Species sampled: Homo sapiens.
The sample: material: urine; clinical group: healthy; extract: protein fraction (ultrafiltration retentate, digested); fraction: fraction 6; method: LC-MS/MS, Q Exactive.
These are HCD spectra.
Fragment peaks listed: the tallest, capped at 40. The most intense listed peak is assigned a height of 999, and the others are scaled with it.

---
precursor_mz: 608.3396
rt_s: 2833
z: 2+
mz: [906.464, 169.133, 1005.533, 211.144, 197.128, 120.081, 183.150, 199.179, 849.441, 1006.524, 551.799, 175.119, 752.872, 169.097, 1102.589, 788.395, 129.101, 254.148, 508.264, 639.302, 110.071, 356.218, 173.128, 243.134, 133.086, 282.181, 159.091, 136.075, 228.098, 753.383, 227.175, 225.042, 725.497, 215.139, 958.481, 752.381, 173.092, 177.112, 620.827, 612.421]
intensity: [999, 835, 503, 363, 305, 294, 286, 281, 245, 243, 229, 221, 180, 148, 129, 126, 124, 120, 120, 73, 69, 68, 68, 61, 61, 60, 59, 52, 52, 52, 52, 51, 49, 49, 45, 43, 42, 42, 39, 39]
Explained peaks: 906.464: y7; 169.133: int PV-CO; 1005.533: y8; 211.144: b2; 197.128: int PV; 120.081: immonium F; 183.150: a2; 849.441: y6; 551.799: y9²⁺; 175.119: y1; 1102.589: y9; 254.148: int PVG; 508.264: y3; 639.302: y4; 159.091: immonium W; 752.381: y5
Peptide call: IPVGPIMWFR - confident, 99%
Theoretical neutral mass: 1214.6634 Da | Share of listed intensity explained: 70% | From protein: Signal-regulatory protein beta-1 (SIRPB1, O00241) | Position in protein: 60-69 | Protein's organism: Homo sapiens | Precursor neutral mass: 1214.665 Da | Stretches of unproven order: W8-F9